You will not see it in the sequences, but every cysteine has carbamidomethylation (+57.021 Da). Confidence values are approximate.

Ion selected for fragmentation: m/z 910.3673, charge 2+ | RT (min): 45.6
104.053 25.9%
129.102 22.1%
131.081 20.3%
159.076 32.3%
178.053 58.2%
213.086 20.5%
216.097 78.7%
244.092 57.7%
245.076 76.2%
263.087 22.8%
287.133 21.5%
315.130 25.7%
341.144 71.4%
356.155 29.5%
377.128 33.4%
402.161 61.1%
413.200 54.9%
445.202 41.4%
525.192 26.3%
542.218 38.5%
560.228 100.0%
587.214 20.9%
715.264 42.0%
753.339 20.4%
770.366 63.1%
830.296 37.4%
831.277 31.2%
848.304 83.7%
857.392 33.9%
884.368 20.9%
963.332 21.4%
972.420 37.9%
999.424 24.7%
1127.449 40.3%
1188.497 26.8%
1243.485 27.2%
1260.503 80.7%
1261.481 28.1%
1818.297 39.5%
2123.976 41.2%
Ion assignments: 263.087 is y2; 377.128 is y3; 848.304 is y7; 963.332 is y8; 1260.503 is y11; 159.076 is b2; 445.202 is b5; 560.228 is b6; 770.366 is b8; 857.392 is b9; 972.420 is b10; 245.076 is y2-18; 830.296 is y7-18; 831.277 is y7-17; 356.155 is b4-18; 542.218 is b6-18; 753.339 is b8-17; 131.081 is a2; 213.086 is int DP; 216.097 is int SQ; 244.092 is int DQ; 287.133 is int ASQ; 315.130 is int QAD; 341.144 is int PDQ; 402.161 is int SQAD; 413.200 is int DPLS; 715.264 is int PDQMNE; 104.053 is immonium M
Top candidate: SASQADPLSDPDQMNED
Assignment confidence: firm, 99%
Other possibilities: -
Elemental formula: C71H110N20O34S
Theoretical neutral mass: 1818.7214 Da
Precursor error: -0.7 ppm
Matched intensity: 77%
Cleavages seen: 8 of 16
Source protein: Pro-glucagon (GCG, P01275)
Position in protein: 34-50

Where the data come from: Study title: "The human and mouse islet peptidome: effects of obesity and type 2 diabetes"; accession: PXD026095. Organisms in this study: Homo sapiens and Mus musculus. The peptides under study were measured in the absence of a protease digestion step. Instrument for these spectra: Q Exactive.